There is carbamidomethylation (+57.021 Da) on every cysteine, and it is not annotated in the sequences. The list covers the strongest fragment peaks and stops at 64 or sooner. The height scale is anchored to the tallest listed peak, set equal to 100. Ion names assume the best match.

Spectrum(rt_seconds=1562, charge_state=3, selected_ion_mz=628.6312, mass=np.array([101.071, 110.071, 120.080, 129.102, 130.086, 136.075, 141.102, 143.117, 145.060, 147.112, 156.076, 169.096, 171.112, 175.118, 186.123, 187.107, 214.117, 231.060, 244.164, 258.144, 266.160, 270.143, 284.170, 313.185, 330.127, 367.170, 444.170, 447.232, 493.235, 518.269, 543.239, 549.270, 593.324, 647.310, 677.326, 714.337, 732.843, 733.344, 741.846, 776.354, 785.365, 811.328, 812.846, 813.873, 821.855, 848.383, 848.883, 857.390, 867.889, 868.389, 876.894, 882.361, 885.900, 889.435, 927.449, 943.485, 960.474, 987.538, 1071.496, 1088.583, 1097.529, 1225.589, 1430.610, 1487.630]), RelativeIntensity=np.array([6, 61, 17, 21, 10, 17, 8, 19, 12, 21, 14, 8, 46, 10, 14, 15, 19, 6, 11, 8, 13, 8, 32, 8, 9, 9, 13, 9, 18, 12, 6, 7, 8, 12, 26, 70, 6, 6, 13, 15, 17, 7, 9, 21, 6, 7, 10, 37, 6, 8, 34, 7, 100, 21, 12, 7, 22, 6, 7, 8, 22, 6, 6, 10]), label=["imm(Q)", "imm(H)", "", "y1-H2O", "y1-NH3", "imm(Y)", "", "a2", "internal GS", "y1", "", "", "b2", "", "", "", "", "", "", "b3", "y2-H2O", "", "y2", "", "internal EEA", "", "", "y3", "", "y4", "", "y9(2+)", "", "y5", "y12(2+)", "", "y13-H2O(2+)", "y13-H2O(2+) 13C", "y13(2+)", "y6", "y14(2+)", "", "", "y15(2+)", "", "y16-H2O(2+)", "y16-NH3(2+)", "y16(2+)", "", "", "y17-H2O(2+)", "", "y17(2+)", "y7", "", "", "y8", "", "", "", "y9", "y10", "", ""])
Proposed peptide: IGSGSEGAQHALEEAYHK
Assignment confidence: 0.99
Could also be: nothing close
Modified residues: none
Precursor mass error: -4.9 ppm
Matched intensity: 65%
Bond coverage: 16 of 17
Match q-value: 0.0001
Neutral mass: 1882.872 Da
Cleavage: one end was not made by the enzyme
Stretches of unproven order: G7-A8

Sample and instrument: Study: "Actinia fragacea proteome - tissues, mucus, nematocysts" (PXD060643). Species: Actinia fragacea. Experimental condition: extract: SDT buffer protein extract, trypsin digest. Peptides were produced with trypsin as the protease. The instrument was Q Exactive HF, and the fragmentation method was HCD.